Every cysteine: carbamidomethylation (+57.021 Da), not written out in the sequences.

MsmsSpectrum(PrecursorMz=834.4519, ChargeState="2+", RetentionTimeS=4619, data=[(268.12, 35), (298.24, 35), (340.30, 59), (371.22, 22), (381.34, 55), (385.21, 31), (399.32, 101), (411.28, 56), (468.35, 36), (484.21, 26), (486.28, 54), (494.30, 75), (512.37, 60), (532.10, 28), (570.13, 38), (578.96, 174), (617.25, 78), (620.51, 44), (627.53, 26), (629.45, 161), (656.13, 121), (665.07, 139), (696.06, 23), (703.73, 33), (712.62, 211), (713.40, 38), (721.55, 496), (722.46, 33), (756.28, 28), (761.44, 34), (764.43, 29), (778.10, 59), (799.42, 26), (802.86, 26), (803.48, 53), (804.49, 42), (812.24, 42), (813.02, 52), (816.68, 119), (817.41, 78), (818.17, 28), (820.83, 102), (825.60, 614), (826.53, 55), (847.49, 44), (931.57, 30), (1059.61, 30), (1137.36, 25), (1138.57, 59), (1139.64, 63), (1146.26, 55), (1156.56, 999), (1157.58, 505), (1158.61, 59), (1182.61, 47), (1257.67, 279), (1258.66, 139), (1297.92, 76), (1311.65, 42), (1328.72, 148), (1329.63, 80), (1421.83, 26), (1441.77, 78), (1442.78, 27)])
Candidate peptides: {"IIIATPQQWMTHTK": "99%"}
Mods: none | Molecular formula: C76H122N20O20S | Monoisotopic mass: 1666.8865 Da | Precursor error: +1.6 ppm | Bonds covered: 11 of 13 | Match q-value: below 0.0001 | From protein: Ribitol-5-phosphate cytidylyltransferase 1 (tarI1, Q99WW8) | Position in protein: 49-62 | Taxon: Staphylococcus aureus
Assignments: 340.30 (b(3)), 385.21 (y(3)), 411.28 (b(4)), 468.35 (y(4)-H2O), 486.28 (y(4)), 494.30 (b(5)-H2O), 512.37 (b(5)), 578.96 (y(9)^2), 617.25 (y(5)), 629.45 (y(10)^2), 656.13 (y(11)-H2O^2), 665.07 (y(11)^2), 712.62 (y(12)-H2O^2), 721.55 (y(12)^2), 778.10 (y(13)^2), 803.48 (y(6)), 825.60 (parent-H2O^2), 847.49 (b(8)-H2O), 931.57 (y(7)), 1059.61 (y(8)), 1138.57 (y(9)-H2O), 1139.64 (y(9)-NH3), 1156.56 (y(9)), 1157.58 (y(9) M+1), 1182.61 (b(10)), 1257.67 (y(10)), 1258.66 (y(10) M+1), 1311.65 (y(11)-NH3), 1328.72 (y(11)), 1329.63 (y(11) M+1), 1441.77 (y(12)), 1442.78 (y(12) M+1)

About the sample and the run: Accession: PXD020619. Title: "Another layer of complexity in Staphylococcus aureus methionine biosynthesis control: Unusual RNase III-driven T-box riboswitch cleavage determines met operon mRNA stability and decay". The analysed material came from Staphylococcus aureus subsp. aureus str. Newman. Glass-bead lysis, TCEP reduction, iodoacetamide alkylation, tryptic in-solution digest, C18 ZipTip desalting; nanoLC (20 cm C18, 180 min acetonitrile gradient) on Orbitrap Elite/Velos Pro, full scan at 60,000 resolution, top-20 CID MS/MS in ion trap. Sample details: strain: Newman; material: cells; medium: chemically defined medium without methionine; treatment: methionine addition after methionine deprivation; dose: 10 mM methionine; time: 60 min after methionine addition; method: Orbitrap Elite, label-free. Proteins were subjected to digestion with trypsin. The fragmentation method was CID. MS2 resolution: low (0.5 m/z tolerance).